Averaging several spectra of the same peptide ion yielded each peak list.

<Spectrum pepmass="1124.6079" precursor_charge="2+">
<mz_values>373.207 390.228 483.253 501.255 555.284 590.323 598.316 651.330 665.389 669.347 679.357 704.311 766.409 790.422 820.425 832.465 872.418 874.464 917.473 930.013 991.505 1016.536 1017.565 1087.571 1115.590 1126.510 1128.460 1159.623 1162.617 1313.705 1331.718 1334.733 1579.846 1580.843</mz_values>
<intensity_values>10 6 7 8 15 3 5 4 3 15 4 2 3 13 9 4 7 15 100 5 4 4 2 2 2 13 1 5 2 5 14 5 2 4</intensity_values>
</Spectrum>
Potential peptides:
1. ASLTQPAPPQVAAVPPPAPPDAR, 99%
Calculated monoisotopic mass: 2247.2012 Da; Order not fixed by the main ion series: A1-T4, P9-Q10, V11-A12, P16-A18, P19-R23
Marked peaks: y9 at 917.473, y5 at 555.284, b7 at 669.347, y18^2+ at 874.464, b14 at 1331.718, y16^2+ at 790.422, b4 at 373.207, y8 at 820.425, b5 at 501.255, b5-18 at 483.253, b6 at 598.316, b14-18 at 1313.705, y10 at 1016.536, b7-18 at 651.330, b10 at 991.505, PAPPQV internal at 590.323, b8 at 766.409, y11 at 1087.571, parent-18^2+ at 1115.590, y16 at 1579.846

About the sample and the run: Material from Zea mays was analysed. Fragmentation mode: CID.